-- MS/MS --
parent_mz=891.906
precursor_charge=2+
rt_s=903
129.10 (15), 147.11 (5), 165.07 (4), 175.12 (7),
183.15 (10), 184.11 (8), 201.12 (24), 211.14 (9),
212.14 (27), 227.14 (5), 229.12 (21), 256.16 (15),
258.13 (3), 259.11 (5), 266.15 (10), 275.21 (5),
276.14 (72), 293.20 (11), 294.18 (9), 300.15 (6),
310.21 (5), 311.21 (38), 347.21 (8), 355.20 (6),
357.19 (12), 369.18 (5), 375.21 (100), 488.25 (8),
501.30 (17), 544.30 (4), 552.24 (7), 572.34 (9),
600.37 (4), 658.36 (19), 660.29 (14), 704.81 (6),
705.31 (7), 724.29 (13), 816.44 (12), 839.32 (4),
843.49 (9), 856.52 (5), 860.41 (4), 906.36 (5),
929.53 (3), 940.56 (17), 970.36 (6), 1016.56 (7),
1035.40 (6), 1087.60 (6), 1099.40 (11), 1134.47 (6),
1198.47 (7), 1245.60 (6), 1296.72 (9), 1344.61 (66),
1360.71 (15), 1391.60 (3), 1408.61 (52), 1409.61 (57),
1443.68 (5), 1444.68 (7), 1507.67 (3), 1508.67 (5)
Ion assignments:
| m/z | ion |
|---|---|
| 175.12 | y1 +R |
| 552.24 | y4 +EM[+15.9949]T |
| 724.29 | y6 +GD |
| 839.32 | y7 +D |
| 970.36 | y8 +M |
| 1099.40 | y9 +E |
| 1198.47 | y10 +V |
| 1408.61 | y12 +PL |
| 704.81 | y12^2 |
| 276.14 | b2 +M[+15.9949]K |
| 375.21 | b3 +V |
| 488.25 | y4-CH4SO |
| 660.29 | y6-CH4SO |
| 906.36 | y8-CH4SO |
| 1035.40 | y9-CH4SO |
| 1134.47 | y10-CH4SO |
| 1344.61 | y12-CH4SO |
| 1443.68 | y13-CH4SO |
| 212.14 | b2-CH4SO |
| 258.13 | b2-H2O |
| 259.11 | b2-NH3 |
| 311.21 | b3-CH4SO |
| 357.19 | b3-H2O |
| 347.21 | a3 |
| 310.21 | int(VPL) |
| 705.31 | y12^2 iso1 |
| 1409.61 | y12 iso1 |
| 1444.68 | y13-CH4SO iso1 |
Best hit: M[+15.9949]KVPLVEMDGDEM[+15.9949]TR
Estimated probability: 0.99
Modified residues: oxidation on M1 and oxidation on M13 | Molecular formula: C72H123N19O27S3 | Calculated mass: 1781.7998 Da | Bonds covered: 9 of 14 | Organism: Acetivibrio thermocellus | Precursor neutral mass: 1781.797 Da | Order taken from the database: M1-K2, P4-L5, G10-D11, E12-T14

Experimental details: Conditions of this sample: organism: SEM1b microbial consortium (Ruminiclostridium thermocellum, Coprothermobacter proteolyticus, Methanothermobacter thermautotrophicus and others); material: cells from culture; medium: spruce cellulose medium; time: 18 h. Digestion enzyme: trypsin. Recorded with HCD fragmentation (instrument: Q Exactive).